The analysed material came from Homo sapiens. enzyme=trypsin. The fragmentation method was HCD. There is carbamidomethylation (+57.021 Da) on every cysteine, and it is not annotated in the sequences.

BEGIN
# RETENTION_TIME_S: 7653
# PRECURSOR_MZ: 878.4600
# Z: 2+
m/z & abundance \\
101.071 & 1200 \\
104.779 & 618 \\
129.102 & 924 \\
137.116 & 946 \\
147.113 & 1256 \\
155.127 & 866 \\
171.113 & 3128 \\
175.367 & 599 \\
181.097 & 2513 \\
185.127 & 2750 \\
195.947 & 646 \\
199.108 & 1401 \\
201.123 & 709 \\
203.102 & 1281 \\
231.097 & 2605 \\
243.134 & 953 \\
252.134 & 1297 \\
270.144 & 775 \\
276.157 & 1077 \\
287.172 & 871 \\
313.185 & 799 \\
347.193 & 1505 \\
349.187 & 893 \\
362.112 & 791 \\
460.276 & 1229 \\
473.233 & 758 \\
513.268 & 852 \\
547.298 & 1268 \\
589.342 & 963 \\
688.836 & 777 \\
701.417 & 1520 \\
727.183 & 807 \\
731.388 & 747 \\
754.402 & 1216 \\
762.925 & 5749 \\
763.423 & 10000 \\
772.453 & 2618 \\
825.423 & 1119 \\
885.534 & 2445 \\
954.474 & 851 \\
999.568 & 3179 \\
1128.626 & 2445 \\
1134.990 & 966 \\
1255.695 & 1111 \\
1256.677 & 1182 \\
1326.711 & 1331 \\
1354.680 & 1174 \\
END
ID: TEPTAQQ[Deamidated]NLALQLAEK (fairly high); else TEPTAQQN[Deamidated]LALQLAEK (very low)
The site of the modification is ambiguous.
Calculated monoisotopic mass: 1754.9050 Da | Precursor error: +0.2 ppm | Explained intensity: 65% | Backbone bonds with an ion: 11 of 15 | Precursor neutral mass: 1754.905 Da
Ions assigned, taking the likeliest candidate:
y(14)++ 763.423
y(9)+ 999.568
int PT-CO 171.113
int LA 185.127
y(7)+ 772.453
b(2)+ 231.097
int PT-H2O 181.097
y(8)+ 885.534
y(10)+ 1128.626
y(6)+ 701.417
y(3)+ 347.193
int PT 199.108
int PTA-H2O 252.134
a(2)+ 203.102
y(1)+ 147.113
y(4)+ 460.276
y(14)-H2O++ 754.402
Imm-Q 101.071
y(11)+ 1256.677
y(2)+ 276.157
y(1)-H2O+ 129.102
int ALQ 313.185
int PTA 270.144